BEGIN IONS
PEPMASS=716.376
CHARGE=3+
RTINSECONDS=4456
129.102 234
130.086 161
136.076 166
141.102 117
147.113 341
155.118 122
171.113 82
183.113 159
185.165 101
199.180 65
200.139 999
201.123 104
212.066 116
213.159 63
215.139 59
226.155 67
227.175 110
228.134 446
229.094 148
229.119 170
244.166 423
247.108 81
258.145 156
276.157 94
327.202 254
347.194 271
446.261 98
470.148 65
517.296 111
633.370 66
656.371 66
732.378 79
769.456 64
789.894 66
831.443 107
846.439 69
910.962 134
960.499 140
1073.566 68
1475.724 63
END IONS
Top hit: NLVELGGANRYETNVAVAEK - 99%
Modified residues: none
Monoisotopic mass: 2146.1018 Da
Matched intensity: 68%
Bonds covered: 10 of 19
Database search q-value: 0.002
Observed mass: 2146.106 Da
Specificity: one end was not made by the enzyme
Order taken from the database: N1-L2, G6-Y11, E12-V15
What each peak is:
- 129.102: y_1-H2O+
- 130.086: y_1-NH3+
- 136.076: Imm-Y
- 147.113: y_1+
- 171.113: int. LG
- 185.165: int. LV-CO
- 200.139: a_2+
- 201.123: int. VE-CO
- 213.159: int. LV
- 228.134: b_2+
- 229.119: int. VE
- 258.145: y_2-H2O+
- 276.157: y_2+
- 327.202: b_3+
- 347.194: y_3+
- 446.261: y_4+
- 517.296: y_5+
- 789.894: y_15++
- 846.439: y_16++
- 910.962: y_17++
- 960.499: y_9+

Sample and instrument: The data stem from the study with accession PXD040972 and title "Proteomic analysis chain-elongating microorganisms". The sample: organism: Clostridium kluyveri-dominated enrichment culture; material: cell pellet; medium: mineral medium. Enzymatic digestion was performed using trypsin. The spectra come from Q Exactive, and fragmentation was by HCD.